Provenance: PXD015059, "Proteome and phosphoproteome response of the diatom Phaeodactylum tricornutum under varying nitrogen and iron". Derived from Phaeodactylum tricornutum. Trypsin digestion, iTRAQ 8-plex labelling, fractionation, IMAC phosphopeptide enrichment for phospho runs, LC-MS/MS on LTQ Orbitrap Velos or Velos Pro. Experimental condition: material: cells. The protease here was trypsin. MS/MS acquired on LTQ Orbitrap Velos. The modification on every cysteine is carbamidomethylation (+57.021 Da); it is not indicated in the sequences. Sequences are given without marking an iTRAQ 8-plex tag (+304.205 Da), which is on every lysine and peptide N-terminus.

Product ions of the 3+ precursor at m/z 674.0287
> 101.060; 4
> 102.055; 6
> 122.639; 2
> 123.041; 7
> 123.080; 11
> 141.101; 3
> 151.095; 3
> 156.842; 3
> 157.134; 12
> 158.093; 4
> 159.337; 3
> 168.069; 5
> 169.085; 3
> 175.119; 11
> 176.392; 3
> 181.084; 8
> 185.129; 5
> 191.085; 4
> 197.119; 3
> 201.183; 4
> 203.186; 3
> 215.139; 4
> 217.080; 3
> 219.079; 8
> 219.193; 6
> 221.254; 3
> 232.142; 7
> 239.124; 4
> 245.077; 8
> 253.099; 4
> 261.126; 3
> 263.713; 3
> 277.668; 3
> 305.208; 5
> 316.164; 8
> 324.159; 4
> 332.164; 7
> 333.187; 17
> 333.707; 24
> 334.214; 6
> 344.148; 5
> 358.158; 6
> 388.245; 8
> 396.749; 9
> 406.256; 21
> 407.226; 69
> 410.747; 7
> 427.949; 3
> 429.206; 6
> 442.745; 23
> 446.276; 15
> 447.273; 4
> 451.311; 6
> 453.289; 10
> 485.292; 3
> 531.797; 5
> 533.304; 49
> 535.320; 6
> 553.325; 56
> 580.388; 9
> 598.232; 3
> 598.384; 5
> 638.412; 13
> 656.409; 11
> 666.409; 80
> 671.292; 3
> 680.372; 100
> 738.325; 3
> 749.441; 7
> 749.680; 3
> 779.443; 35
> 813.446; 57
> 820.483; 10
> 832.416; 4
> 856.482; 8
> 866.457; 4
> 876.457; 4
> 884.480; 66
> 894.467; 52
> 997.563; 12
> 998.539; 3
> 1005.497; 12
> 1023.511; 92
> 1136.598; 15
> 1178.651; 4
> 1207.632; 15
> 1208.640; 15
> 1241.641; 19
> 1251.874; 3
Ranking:
1. TFLM(ox)AIEDVFSITGR (prob. 0.99)
Theoretical neutral mass: 2019.0654 Da | Precursor error: -0.5 ppm | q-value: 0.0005 | From protein: Elongation factor Tu, chloroplastic (tufA, A0T0K6) | Residues whose order the peaks leave open: none
Fragment ions: 175.12 [y1]; 232.14 [y2]; 333.19 [y3]; 446.28 [y4]; 533.30 [y5]; 680.37 [y6]; 779.44 [y7]; 894.47 [y8]; 1023.51 [y9]; 1136.60 [y10]; 1207.63 [y11]; 406.26 [b1]; 553.33 [b2]; 666.41 [b3]; 813.45 [b4]; 884.48 [b5]; 997.56 [b6]; 1241.64 [b8]; 158.09 [y1-NH3]; 316.16 [y3-NH3]; 876.46 [y8-H2O]; 1005.50 [y9-H2O]; 535.32 [b2-H2O]; 820.48 [b5-CH4SO]; 638.41 [a3]; 157.13 [internal AI-CO]; 185.13 [internal AI]; 191.09 [internal M(ox)A-CO]; 215.14 [internal IT]; 217.08 [internal ED-CO]; 219.08 [internal M(ox)A]; 245.08 [internal ED]; 261.13 [internal LM(ox)]; 332.16 [internal LM(ox)A]; 344.15 [internal EDV]; 358.16 [internal IED]; 102.06 [imm(E)]; 1208.64 [y11 iso1]